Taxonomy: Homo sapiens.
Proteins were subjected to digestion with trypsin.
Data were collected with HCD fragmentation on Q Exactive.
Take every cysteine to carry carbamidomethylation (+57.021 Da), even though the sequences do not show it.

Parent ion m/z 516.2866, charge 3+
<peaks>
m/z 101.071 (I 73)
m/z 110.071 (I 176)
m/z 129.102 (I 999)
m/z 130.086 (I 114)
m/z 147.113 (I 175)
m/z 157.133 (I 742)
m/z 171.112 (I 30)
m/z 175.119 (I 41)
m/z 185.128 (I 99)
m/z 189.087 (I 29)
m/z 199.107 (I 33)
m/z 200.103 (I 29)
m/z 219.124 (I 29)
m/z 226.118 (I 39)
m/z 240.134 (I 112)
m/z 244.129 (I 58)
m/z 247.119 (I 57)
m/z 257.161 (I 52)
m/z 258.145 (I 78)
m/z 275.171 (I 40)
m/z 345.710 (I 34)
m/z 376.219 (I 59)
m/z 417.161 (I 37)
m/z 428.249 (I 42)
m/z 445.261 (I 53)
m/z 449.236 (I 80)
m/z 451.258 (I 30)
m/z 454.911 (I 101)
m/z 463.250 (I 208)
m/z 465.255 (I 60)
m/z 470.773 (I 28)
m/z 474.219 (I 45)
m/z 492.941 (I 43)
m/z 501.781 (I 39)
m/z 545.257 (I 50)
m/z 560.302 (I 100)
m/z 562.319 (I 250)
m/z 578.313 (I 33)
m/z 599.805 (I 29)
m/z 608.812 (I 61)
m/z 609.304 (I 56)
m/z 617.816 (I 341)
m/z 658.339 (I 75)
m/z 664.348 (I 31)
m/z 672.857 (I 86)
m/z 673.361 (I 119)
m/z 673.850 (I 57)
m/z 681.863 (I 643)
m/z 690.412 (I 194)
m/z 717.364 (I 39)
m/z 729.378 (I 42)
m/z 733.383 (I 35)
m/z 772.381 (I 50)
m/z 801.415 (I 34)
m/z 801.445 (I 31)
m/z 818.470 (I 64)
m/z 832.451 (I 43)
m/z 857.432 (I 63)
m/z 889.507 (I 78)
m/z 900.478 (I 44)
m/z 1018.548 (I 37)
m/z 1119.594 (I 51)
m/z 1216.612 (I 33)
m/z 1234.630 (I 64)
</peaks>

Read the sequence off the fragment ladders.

At charge 3+, a precursor m/z of 516.2866 gives a neutral mass of 1545.838 Da.

Start at 19.018 (water plus a proton) and follow the y series from the C-terminus:
y1 147.113: +128.095 = K
y2 275.171: +128.058 = Q
y3 376.219: +101.048 = T
y4 463.250: +87.031 = S
y5 562.319: +99.069 = V
y6 690.412: +128.093 = K
y7 818.470: +128.058 = Q
y8 889.507: +71.037 = A
y9 1018.548: +129.041 = E
y10 1119.594: +101.046 = T
y11 1234.630: +115.036 = D
Delta (MH+ - last y): 312.22 = tentatively R + R

b ions in order from the N-terminus, measured from a proton (1.007):
b2 185.128: +184.121 = a gap that fits A + L/I (order open)
b4 428.249: +243.121 = a gap that fits D + K, or R + S (order open)
b6 658.339: +230.090 = a gap that fits E + T, or M + V (order open)
b7 729.378: +71.039 = A
b8 857.432: +128.054 = Q

Given the precursor mass, the b ion at 185.128 and the y ion at 1234.630 break bonds that are 128.09 apart: K

Reading, N- to C-terminus: {184.121}KDTEAQKVSTQK (unresolved stretches are given as masses).

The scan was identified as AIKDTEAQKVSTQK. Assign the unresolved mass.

Gap 184.121 -> AI (184.121)
The peptide's calculated mass is 1545.836 Da.

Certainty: almost certain
Annotation:
101.071,imm(Q)
129.102,y1-H2O
130.086,y1-NH3
147.113,y1
157.133,a2
185.128,b2
189.087,ST internal
200.103,AQ internal
244.129,KD internal
257.161,y2-H2O
258.145,y2-NH3
275.171,y2
345.710,y6^2+
376.219,y3
417.161,DTEA internal
428.249,b4
445.261,y8^2+
454.911,y12^3+
463.250,y4
474.219,KDTE internal
560.302,y10^2+
562.319,y5
608.812,y11-H2O^2+
609.304,y11-NH3^2+
617.816,y11^2+
658.339,b6
672.857,y12-H2O^2+
673.361,y12-H2O^2+ isotope
681.863,y12^2+
690.412,y6
729.378,b7
801.445,y7-NH3
818.470,y7
857.432,b8
889.507,y8
1018.548,y9
1119.594,y10
1216.612,y11-H2O
1234.630,y11